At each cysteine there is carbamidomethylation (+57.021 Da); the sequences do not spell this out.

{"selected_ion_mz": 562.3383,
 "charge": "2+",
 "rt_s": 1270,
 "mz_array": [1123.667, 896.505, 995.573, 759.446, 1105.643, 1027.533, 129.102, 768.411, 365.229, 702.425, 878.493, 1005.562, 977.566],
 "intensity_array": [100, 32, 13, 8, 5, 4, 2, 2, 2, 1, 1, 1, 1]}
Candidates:
1. KVHGSLARAGK: 0.99
Chemical formula: C48H86N18O13; Monoisotopic mass: 1122.6622 Da; Matched intensity: 93%; Backbone bonds with an ion: 5 of 10; Order not fixed by the main ion series: S5-G10
Ion assignments:
parent 1123.667
y9 896.505
y10 995.573
y8 759.446
y1-H2O 129.102
b3 365.229
y7 702.425
y9-H2O 878.493
b10 977.566

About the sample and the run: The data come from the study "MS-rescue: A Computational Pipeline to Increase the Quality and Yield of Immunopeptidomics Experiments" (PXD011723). This sample is of Homo sapiens origin. Conditions of this sample: strain: Jurkat; material: cells; health: T-cell acute lymphoblastic leukemia; treatment: lysis with sodium deoxycholate; dose: 0.25% (w/v); extract: HLA class I immunoprecipitation (W6/32); fraction: pooled odd fractions. No protease step here; the peptides were measured undigested. Acquisition instrument: Orbitrap Fusion Lumos.